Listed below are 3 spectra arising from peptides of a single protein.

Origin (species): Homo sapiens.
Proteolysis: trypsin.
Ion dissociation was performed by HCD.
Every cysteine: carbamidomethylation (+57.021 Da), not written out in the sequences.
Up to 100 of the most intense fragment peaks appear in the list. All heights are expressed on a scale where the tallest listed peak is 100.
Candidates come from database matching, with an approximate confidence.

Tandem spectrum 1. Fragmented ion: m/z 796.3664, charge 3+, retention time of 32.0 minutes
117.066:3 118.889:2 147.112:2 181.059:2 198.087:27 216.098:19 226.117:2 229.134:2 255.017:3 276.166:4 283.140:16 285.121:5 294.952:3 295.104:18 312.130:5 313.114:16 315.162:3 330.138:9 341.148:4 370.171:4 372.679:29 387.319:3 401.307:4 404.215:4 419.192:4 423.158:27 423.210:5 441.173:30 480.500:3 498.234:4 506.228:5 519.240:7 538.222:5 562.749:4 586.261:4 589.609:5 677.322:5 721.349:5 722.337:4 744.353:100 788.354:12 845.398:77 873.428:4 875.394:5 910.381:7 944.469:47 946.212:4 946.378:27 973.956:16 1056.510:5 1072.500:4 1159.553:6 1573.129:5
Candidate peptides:
1) (pyro)-QGGSQPSSFSPGQSQVTPQDQEK, probability 99%
Peak labels: y1 at 147.11, a3 at 198.09, internal SQ at 216.10, internal QP at 226.12, internal PGQ at 283.14, a4 at 285.12, b4-H2O at 295.10, b4 at 313.11, internal GGSQ at 330.14, internal GSQP at 370.17, y6++ at 372.68, y3 at 404.22, internal PSSF at 419.19, b5-H2O at 423.16, y7++ at 423.21, b5 at 441.17, y4 at 519.24, b6 at 538.22, y13++ at 721.35, y6 at 744.35, y7 at 845.40, y8 at 944.47, b10 at 946.38, y18++ at 973.96, y20-H2O++ at 1072.50, y10 at 1159.55

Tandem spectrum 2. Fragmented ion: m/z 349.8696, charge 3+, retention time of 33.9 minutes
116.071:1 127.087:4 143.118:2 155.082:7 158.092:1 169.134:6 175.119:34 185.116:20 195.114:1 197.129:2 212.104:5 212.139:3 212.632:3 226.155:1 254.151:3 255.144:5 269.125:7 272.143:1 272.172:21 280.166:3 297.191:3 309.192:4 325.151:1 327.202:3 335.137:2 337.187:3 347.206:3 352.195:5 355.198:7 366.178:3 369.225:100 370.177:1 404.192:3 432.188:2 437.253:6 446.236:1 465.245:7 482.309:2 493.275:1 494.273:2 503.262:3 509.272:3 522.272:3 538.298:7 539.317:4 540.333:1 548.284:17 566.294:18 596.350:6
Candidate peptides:
1) GPVTPGGLPPR, probability 99%
Peak labels: a2 at 127.09, b2 at 155.08, y1-NH3 at 158.09, internal PV-CO at 169.13, y1 at 175.12, y3++ at 185.12, internal PP at 195.11, internal PV at 197.13, internal PGG at 212.10, a3 at 226.16, b3 at 254.15, y2-NH3 at 255.14, y2 at 272.17, a4 at 327.20, b4-H2O at 337.19, y7++ at 347.21, y3-NH3 at 352.20, b4 at 355.20, y3 at 369.23, y4 at 482.31, b6 at 509.27, a7 at 538.30, b7-H2O at 548.28, b7 at 566.29, y6 at 596.35

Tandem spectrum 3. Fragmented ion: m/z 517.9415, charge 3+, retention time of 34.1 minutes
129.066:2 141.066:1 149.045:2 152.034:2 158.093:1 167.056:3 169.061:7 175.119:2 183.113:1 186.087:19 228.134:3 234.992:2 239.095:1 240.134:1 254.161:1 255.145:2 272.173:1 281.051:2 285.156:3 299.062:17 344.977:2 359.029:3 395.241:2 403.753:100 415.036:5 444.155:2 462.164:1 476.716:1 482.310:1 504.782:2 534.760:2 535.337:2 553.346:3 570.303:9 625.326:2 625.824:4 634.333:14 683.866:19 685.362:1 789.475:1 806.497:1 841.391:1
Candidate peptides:
1) GQVQMSDPRAPIPR, probability 99%
Peak labels: a2 at 158.09, b2-NH3 at 169.06, y1 at 175.12, b2 at 186.09, internal QV at 228.13, y2-H2O at 254.16, y2-NH3 at 255.15, y2 at 272.17, b3 at 285.16, y7-NH3++ at 395.24, y7++ at 403.75, internal QMSD at 462.16, y4 at 482.31, y9++ at 504.78, internal PRAPI at 535.34, y5 at 553.35, y10++ at 570.30, y11-H2O++ at 625.33, y11-NH3++ at 625.82, y11++ at 634.33, y12++ at 683.87, y7-NH3 at 789.48, y7 at 806.50

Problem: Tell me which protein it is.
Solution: Cleavage stimulation factor subunit 2 tau variant (CSTF2T, Q9H0L4).

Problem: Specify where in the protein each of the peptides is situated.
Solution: GQVQMSDPRAPIPR (303-316), GPVTPGGLPPR (317-327), QGGSQPSSFSPGQSQVTPQDQEK (554-576).

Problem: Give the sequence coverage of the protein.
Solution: The sequence coverage is 48 of 616 residues, equal to 8%.